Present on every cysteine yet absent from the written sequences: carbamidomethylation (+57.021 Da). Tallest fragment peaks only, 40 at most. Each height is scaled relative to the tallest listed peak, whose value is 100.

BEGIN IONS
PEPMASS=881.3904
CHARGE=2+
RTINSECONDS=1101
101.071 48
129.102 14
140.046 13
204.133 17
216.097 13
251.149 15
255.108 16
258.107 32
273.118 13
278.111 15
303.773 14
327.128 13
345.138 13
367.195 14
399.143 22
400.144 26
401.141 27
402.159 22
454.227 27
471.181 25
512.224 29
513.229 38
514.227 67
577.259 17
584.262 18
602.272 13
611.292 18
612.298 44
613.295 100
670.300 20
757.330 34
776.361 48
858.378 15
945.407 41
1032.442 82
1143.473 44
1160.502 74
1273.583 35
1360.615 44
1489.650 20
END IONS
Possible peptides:
  GSQESIQSSTSSESYGK: 99%
Modifications: none
Chemical formula: C70H112N20O33
Theoretical neutral mass: 1760.7701 Da
Share of listed intensity explained: 59%
Backbone bonds with an ion: 12 of 16
Protein match: Oxysterol-binding protein (LOC116308046, A0A6P8J3T1)
Protein positions: 300-316
Order not shown by the fragments: G1-Q3, S12-E13, G16-K17
Annotated peaks:
101.071 imm Q
129.102 y1-H2O
204.133 y2
216.097 internal SQ
255.108 b3-H2O
258.107 internal QE
273.118 b3
327.128 internal SQE-H2O
345.138 internal SQE
367.195 y3
402.159 b4
454.227 y4
471.181 b5-H2O
584.262 b6-H2O
602.272 b6
670.300 y6
757.330 y7
858.378 y8
945.407 y9
1032.442 y10
1143.473 y11-NH3
1160.502 y11
1273.583 y12
1360.615 y13
1489.650 y14

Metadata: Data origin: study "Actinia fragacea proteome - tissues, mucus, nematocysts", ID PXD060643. This sample is of Actinia fragacea origin. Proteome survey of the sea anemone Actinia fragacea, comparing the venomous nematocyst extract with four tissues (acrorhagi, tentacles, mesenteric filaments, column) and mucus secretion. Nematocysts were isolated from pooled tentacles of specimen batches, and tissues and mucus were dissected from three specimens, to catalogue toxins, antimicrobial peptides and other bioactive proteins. Sample details: extract: SDT buffer protein extract, trypsin digest. The enzyme used for digestion was trypsin. These spectra were measured on Q Exactive HF.